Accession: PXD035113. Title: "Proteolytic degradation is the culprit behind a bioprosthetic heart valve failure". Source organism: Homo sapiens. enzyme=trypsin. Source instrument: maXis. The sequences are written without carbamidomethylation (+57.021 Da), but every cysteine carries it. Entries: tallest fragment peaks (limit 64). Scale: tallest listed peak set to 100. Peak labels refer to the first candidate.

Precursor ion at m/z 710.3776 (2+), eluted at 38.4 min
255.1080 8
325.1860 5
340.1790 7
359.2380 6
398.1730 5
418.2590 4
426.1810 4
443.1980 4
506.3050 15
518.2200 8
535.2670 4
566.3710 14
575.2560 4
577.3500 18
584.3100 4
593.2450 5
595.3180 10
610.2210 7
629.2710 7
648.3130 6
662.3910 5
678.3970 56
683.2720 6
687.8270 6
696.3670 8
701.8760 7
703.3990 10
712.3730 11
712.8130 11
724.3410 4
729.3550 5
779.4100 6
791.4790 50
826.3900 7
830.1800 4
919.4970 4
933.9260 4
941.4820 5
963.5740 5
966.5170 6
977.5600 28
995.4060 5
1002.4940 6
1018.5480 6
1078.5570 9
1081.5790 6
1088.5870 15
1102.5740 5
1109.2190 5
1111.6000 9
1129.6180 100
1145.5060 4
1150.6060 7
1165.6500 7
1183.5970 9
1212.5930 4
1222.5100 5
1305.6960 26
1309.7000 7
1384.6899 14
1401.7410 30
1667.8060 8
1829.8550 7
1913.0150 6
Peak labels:
b4 255.1080
y3 359.2380
y4 506.3050
y5 577.3500
b7 629.2710
y6 678.3970
b8-18 724.3410
y7 791.4790
y8 977.5600
y10 1165.6500
y12 1305.6960
Peptide matches: {"GGS(-h2o)ASTWLTAFALR": 0.40, "GGSAST(-h2o)WLTAFALR": 0.25, "GGSAS(-h2o)TWLTAFALR": 0.20}
Protein match: Complement C5 (C5, P01031)
Position in protein: 1071-1084
Organism: Homo sapiens
Neutral mass: 1418.741 Da